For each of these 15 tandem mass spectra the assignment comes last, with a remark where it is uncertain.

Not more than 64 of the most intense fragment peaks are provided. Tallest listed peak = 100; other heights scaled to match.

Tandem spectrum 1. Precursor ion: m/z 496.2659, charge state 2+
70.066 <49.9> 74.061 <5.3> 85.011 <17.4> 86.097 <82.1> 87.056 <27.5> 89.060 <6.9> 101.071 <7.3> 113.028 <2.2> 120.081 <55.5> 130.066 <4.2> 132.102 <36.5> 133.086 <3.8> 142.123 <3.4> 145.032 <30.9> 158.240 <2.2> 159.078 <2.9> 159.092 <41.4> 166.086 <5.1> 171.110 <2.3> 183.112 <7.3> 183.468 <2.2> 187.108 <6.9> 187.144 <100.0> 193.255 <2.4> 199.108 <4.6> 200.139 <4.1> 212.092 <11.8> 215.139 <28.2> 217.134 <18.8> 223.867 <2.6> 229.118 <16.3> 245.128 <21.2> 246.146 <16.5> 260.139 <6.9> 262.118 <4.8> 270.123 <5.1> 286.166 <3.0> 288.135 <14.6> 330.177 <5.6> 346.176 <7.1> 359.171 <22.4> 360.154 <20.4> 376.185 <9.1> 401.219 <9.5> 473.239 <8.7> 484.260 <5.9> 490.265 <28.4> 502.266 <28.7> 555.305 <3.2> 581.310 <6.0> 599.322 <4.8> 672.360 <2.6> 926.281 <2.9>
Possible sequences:
1) TLWTPFNL	firm
Precursor mass error: -0.2 ppm
Measured neutral mass: 990.517 Da
Identified fragments: 70.066 (P immonium), 74.061 (a1), 86.097 (L/I immonium), 87.056 (N immonium), 120.081 (F immonium), 132.102 (y1), 159.092 (W immonium), 187.144 (a2), 199.108 (internal TP), 215.139 (b2), 217.134 (internal PF-CO), 229.118 (y2-NH3), 245.128 (internal PF), 246.146 (y2), 260.139 (internal WT-CO), 262.118 (internal FN), 270.123 (internal WT-H2O), 288.135 (internal WT), 346.176 (internal TPF), 359.171 (internal PFN), 376.185 (y3-NH3), 401.219 (b3), 473.239 (y4-NH3), 484.260 (b4-H2O), 490.265 (y4), 502.266 (b4), 581.310 (b5-H2O), 599.322 (b5)

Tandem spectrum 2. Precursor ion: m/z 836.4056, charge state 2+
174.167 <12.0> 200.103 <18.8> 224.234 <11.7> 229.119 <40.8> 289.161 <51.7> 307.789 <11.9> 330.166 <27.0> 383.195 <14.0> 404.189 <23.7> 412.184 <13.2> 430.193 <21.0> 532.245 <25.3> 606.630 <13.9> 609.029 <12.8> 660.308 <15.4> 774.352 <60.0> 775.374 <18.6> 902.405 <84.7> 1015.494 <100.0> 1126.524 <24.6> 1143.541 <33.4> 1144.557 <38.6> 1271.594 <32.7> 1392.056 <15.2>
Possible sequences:
1) VETAQQLQNQQDNR	firm
Precursor mass error: -0.3 ppm
Measured neutral mass: 1670.797 Da
Identified fragments: 200.103 (internal AQ), 229.119 (b2), 289.161 (y2), 330.166 (b3), 383.195 (b4-H2O), 404.189 (y3), 430.193 (internal ETAQ), 532.245 (y4), 660.308 (y5), 774.352 (y6), 902.405 (y7), 1015.494 (y8), 1126.524 (y9-NH3), 1143.541 (y9), 1271.594 (y10)

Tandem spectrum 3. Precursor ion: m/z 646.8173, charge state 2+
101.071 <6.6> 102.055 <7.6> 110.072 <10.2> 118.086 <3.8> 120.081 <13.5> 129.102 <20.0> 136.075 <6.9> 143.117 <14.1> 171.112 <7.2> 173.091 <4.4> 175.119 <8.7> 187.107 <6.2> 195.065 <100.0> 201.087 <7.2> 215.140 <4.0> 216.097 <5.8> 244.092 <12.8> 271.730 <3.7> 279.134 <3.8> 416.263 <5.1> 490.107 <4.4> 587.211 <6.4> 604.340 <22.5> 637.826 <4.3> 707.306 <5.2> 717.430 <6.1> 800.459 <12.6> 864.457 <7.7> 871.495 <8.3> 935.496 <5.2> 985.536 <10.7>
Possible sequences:
1) NENAM[Oxidation]ISTLAGR	firm
Precursor mass error: +0.8 ppm
Measured neutral mass: 1291.620 Da
Identified fragments: 102.055 (E immonium), 175.119 (y1), 216.097 (a2), 244.092 (b2), 416.263 (y4), 604.340 (y6), 717.430 (y7), 800.459 (y8-CH4SO), 864.457 (y8), 871.495 (y9-CH4SO), 935.496 (y9), 985.536 (y10-CH4SO)

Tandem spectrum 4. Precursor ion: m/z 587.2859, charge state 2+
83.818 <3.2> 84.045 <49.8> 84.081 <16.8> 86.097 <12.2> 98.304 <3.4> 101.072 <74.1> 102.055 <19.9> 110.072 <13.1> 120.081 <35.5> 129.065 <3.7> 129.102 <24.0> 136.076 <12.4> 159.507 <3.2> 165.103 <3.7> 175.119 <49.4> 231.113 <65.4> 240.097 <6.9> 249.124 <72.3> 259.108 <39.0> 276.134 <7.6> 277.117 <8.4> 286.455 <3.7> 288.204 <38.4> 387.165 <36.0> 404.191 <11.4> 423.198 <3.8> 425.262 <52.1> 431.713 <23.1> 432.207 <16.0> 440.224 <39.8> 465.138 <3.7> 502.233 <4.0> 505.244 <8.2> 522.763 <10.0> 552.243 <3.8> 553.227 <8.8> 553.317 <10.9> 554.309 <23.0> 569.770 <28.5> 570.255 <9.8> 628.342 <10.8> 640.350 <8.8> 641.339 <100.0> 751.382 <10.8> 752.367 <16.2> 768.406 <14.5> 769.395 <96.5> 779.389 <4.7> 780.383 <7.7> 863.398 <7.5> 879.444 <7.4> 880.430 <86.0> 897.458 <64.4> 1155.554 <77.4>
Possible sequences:
1) EFQQSQ[Deamidated]HLR	firm
Precursor mass error: -0.2 ppm
Measured neutral mass: 1172.557 Da
Identified fragments: 84.045 (E-H2O immonium), 86.097 (L/I immonium), 101.072 (Q immonium), 102.055 (a1), 110.072 (H immonium), 120.081 (F immonium), 175.119 (y1), 249.124 (a2), 259.108 (b2-H2O), 276.134 (internal FQ), 277.117 (b2), 288.204 (y2), 387.165 (b3-H2O), 404.191 (internal FQQ), 425.262 (y3), 440.224 (y7-H2O++), 522.763 (y8++), 554.309 (y4), 641.339 (y5), 751.382 (y6-H2O), 752.367 (y6-NH3), 769.395 (y6), 879.444 (y7-H2O), 880.430 (y7-NH3), 897.458 (y7)

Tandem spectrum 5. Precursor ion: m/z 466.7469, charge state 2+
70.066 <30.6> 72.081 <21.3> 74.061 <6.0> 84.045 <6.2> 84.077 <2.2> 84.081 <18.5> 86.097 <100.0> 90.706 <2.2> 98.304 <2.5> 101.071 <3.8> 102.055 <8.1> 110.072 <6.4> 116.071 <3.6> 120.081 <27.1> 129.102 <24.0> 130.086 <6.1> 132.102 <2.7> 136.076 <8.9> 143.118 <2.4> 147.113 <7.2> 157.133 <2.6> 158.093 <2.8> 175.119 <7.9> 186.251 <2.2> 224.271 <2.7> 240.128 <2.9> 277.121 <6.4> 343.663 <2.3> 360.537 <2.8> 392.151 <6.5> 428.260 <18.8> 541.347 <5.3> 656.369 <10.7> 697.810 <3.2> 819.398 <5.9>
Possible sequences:
1) IM[Dioxidation]DIPGVR	good
Precursor mass error: -0.5 ppm
Measured neutral mass: 931.479 Da
Identified fragments: 70.066 (P immonium), 72.081 (V immonium), 86.097 (L/I immonium), 158.093 (y1-NH3), 175.119 (y1), 277.121 (b2), 392.151 (b3), 428.260 (y4), 541.347 (y5), 656.369 (y6), 819.398 (y7)

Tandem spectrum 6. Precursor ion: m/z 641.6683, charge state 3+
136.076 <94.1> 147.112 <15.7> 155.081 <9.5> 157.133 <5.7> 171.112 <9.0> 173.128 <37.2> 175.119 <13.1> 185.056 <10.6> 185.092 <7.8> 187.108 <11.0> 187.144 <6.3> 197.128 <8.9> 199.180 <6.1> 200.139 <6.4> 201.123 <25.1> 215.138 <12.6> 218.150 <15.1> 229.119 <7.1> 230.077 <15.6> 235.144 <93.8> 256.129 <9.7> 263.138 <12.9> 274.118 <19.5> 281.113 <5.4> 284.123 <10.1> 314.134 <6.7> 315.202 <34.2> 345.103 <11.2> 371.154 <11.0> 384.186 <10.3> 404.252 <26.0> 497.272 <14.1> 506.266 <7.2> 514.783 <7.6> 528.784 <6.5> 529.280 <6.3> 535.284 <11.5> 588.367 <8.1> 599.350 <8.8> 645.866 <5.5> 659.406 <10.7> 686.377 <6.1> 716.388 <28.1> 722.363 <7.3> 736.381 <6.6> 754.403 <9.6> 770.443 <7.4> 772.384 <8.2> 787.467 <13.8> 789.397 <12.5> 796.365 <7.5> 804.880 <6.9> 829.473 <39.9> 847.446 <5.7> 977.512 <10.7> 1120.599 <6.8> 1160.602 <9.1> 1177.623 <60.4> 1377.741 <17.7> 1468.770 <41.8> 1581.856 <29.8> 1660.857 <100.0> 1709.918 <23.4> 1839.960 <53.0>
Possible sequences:
1) YVGPESIGM[Dioxidation]GIQAAIKEK	good
Precursor mass error: +0.6 ppm
Measured neutral mass: 1921.983 Da
Identified fragments: 136.076 (Y immonium), 147.112 (y1), 155.081 (internal GP), 171.112 (internal IG), 173.128 (internal SI-CO), 201.123 (internal SI), 235.144 (a2), 263.138 (b2), 284.123 (internal GPE), 314.134 (internal PES), 371.154 (internal GPES), 404.252 (y3), 535.284 (y15+++), 588.367 (y5), 645.866 (y12++), 659.406 (y6), 770.443 (y7-NH3), 787.467 (y7), 1120.599 (y10), 1160.602 (y11-NH3), 1177.623 (y11), 1377.741 (y13), 1660.857 (y16)

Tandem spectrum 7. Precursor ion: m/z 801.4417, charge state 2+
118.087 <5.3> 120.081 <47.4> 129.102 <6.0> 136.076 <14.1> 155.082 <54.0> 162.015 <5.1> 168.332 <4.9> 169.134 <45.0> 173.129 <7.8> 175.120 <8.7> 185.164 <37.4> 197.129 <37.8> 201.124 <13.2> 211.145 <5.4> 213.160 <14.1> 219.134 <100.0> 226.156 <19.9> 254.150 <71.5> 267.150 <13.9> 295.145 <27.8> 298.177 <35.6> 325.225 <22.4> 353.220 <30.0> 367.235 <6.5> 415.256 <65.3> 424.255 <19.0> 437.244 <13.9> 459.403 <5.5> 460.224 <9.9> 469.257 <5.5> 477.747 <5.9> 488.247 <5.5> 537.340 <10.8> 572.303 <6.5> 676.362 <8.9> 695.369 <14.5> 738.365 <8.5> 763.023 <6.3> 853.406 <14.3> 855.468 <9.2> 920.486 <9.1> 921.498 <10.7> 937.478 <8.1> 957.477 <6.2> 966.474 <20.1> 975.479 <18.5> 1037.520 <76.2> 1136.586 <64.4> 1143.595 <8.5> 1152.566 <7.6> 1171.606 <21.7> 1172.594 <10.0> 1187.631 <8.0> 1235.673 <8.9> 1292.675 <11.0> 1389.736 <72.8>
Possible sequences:
1) VLPGVVALDEATPVTV plus a sodium ion in place of a proton (+21.982 Da), site not determined	good
Measured neutral mass: 1600.869 Da
Identified fragments: 118.087 (y1), 155.082 (internal PG), 169.134 (internal PV-CO), 185.164 (a2), 197.129 (internal PV), 201.124 (y2-H2O), 211.145 (internal LP), 213.160 (b2), 219.134 (y2), 254.150 (internal PGV), 298.177 (internal TPV), 353.220 (internal PGVV), 367.235 (b4), 415.256 (y4), 424.255 (internal PGVVA), 537.340 (internal PGVVAL), 738.365 (y7), 853.406 (y8), 966.474 (y9), 1037.520 (y10), 1136.586 (y11), 1187.631 (b12), 1292.675 (y13), 1389.736 (y14)

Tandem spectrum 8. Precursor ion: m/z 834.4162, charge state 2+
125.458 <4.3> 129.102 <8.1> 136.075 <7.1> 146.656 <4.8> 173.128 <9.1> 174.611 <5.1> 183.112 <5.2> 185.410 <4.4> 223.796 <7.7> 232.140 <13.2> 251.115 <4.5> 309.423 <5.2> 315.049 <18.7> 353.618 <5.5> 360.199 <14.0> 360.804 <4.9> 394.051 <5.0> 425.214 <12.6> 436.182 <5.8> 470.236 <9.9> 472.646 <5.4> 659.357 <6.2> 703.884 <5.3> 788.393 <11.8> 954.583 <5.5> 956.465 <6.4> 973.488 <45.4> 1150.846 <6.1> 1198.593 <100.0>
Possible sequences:
1) IAGNNPQGQEWLQGR	good
Precursor mass error: +0.2 ppm
Measured neutral mass: 1666.818 Da
Identified fragments: 232.140 (y2), 360.199 (y3), 470.236 (b5), 659.357 (y5), 788.393 (y6), 956.465 (y8-NH3), 973.488 (y8), 1198.593 (y10)

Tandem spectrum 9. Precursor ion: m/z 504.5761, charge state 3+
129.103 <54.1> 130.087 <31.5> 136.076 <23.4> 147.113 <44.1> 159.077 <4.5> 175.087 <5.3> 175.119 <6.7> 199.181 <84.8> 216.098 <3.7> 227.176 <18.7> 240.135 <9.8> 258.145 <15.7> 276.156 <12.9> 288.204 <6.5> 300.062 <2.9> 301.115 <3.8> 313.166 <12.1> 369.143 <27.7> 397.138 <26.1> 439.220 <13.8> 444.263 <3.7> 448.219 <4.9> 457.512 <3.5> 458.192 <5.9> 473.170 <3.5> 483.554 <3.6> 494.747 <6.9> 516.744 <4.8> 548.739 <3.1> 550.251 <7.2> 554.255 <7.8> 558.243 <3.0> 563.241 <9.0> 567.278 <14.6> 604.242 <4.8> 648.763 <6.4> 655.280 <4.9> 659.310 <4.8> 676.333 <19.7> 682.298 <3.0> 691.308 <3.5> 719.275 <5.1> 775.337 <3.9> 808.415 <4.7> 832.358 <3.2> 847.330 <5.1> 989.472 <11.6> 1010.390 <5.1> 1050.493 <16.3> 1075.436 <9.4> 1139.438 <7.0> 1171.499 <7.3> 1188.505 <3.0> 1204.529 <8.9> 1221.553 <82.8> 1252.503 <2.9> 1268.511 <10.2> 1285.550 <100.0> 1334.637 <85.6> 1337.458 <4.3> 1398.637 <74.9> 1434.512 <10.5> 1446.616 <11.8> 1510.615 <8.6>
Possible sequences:
1) ILNEM[Oxidation]RD[Carbamidomethyl]QYEK	tentative
2) ILNE[Carbamidomethyl]M[Oxidation]RDQYEK	speculative
Measured neutral mass: 1510.706 Da
Identified fragments for the leading candidate: 129.103 (y1-H2O), 130.087 (y1-NH3), 136.076 (Y immonium), 147.113 (y1), 199.181 (a2), 227.176 (b2), 258.145 (y2-H2O), 276.156 (y2), 301.115 (internal D[Carbamidomethyl]Q), 439.220 (y3), 448.219 (y6++), 550.251 (y4-NH3), 567.278 (y4), 691.308 (y10-NH3++), 1171.499 (y8), 1221.553 (y9-CH4SO), 1285.550 (y9), 1334.637 (y10-CH4SO), 1398.637 (y10)

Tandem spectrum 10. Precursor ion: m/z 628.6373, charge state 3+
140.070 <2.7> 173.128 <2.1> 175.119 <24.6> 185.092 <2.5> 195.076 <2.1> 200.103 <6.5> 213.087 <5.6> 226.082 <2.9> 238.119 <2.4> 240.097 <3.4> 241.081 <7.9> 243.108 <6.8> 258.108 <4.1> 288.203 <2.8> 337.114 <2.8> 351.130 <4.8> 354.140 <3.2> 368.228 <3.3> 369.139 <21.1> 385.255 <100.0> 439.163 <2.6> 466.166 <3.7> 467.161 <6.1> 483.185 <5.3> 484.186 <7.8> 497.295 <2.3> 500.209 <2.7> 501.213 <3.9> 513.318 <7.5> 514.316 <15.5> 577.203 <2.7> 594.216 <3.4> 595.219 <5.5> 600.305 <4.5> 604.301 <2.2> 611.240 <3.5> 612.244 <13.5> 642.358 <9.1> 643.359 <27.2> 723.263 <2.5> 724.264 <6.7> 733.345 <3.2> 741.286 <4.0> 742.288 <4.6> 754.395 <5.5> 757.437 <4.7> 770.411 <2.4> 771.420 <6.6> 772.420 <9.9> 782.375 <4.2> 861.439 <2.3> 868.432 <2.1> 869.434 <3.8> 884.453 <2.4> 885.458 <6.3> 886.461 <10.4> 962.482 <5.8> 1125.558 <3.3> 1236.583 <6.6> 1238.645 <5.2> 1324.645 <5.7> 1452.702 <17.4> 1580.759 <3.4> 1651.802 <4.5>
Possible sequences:
1) ETAQGAAQYTKETAEAGR via the M+2 peak	firm
Measured neutral mass: 1882.890 Da (M+2 peak)
Identified fragments: 175.119 (y1), 213.087 (b2-H2O), 604.301 (y6), 733.345 (y7), 782.375 (y15-NH3++), 861.439 (y8), 962.482 (y9), 1125.558 (y10), 1236.583 (y11-NH3), 1324.645 (y12), 1452.702 (y14), 1580.759 (y15), 1651.802 (y16)

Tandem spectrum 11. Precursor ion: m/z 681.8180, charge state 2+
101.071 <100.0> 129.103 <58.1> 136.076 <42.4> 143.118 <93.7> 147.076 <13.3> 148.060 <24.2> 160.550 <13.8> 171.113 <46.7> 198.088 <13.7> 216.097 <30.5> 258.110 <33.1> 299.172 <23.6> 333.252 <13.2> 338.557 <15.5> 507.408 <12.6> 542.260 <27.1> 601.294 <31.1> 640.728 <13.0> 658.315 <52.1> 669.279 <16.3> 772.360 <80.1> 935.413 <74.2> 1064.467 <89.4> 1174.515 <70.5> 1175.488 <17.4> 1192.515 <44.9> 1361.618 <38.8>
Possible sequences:
1) AVQEYNGPREAE	firm
Precursor mass error: +0.2 ppm
Measured neutral mass: 1361.621 Da
Identified fragments: 101.071 (Q immonium), 136.076 (Y immonium), 143.118 (a2), 148.060 (y1), 171.113 (b2), 258.110 (internal QE), 299.172 (b3), 601.294 (y5), 658.315 (y6), 772.360 (y7), 935.413 (y8), 1064.467 (y9), 1174.515 (y10-H2O), 1175.488 (y10-NH3), 1192.515 (y10)

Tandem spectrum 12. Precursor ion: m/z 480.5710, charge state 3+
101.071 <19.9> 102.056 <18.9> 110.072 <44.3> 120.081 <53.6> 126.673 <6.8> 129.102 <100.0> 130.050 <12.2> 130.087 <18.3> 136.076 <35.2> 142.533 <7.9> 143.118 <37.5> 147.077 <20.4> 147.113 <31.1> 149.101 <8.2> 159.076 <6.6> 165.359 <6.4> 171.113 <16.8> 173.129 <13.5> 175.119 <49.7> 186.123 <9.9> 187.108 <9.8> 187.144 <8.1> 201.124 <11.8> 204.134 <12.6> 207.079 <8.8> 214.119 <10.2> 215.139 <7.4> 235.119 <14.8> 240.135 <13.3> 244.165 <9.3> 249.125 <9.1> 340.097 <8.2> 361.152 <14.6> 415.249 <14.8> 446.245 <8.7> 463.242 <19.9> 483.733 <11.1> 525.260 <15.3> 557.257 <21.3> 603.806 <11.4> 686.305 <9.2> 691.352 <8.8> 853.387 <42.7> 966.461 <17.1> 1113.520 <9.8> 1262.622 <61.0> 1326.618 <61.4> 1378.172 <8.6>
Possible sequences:
1) IGGVM[Oxidation]IM[Dioxidation]GDRGTGK	fair
Measured neutral mass: 1438.691 Da
Identified fragments: 129.102 (y1-H2O), 130.087 (y1-NH3), 143.118 (a2), 147.113 (y1), 171.113 (b2), 186.123 (y2-H2O), 187.108 (y2-NH3), 204.134 (y2), 214.119 (internal GGV), 361.152 (internal GGVM[Oxidation]), 483.733 (y9++), 525.260 (y10-CH4SO++), 557.257 (y10++), 853.387 (y8), 966.461 (y9), 1113.520 (y10), 1262.622 (y13-CH4SO), 1326.618 (y13)

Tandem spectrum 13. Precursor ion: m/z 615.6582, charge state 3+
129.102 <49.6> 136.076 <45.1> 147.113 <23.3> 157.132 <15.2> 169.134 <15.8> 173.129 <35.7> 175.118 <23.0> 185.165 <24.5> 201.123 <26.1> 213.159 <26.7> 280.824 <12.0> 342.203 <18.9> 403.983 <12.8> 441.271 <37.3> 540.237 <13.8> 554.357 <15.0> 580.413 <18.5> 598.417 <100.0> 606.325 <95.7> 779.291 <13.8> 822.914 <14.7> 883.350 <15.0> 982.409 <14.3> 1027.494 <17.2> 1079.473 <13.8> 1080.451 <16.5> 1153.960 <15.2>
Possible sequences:
1) IVVELIVPVAC[Carbamidomethyl]EQGM[Dioxidation]R	speculative
Measured neutral mass: 1843.953 Da
Identified fragments: 175.118 (y1), 185.165 (a2), 213.159 (b2), 342.203 (internal VEL), 441.271 (b4), 540.237 (y9++), 554.357 (b5), 883.350 (y7), 982.409 (y8), 1079.473 (y9)

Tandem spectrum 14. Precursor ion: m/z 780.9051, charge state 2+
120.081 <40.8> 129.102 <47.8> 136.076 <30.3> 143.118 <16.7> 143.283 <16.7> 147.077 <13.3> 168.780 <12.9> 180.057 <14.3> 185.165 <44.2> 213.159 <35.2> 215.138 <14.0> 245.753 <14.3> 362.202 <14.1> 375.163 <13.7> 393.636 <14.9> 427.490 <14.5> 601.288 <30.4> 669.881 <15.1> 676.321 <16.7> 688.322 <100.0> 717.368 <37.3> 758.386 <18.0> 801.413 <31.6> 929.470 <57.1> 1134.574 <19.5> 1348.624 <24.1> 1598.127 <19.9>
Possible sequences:
1) VITNGFQISPEEAR	good
Precursor mass error: +0.8 ppm
Measured neutral mass: 1559.796 Da
Identified fragments: 120.081 (F immonium), 185.165 (a2), 213.159 (b2), 215.138 (internal IT), 601.288 (y5), 688.322 (y6), 801.413 (y7), 929.470 (y8), 1348.624 (y12)

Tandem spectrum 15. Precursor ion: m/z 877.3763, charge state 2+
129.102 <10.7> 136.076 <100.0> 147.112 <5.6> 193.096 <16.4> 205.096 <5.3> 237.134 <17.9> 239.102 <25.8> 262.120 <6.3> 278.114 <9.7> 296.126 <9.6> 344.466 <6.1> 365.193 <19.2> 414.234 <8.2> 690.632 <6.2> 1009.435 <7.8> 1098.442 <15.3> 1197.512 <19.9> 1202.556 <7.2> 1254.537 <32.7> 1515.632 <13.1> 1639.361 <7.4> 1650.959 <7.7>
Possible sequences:
1) VHQPNYEDDVGFGGYG	good
Precursor mass error: +0.0 ppm
Measured neutral mass: 1752.738 Da
Identified fragments: 136.076 (Y immonium), 205.096 (internal GF), 237.134 (b2), 239.102 (y2), 262.120 (internal GFG), 278.114 (y3-H2O), 296.126 (y3), 365.193 (b3), 1098.442 (b9), 1197.512 (b10), 1254.537 (b11), 1515.632 (b14)

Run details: The sample originates from Arabidopsis thaliana. The peptides result from digestion with trypsin. Instrument of acquisition: Q Exactive. Where isotope peaks gave a fragment's charge, it was converted to its singly charged m/z.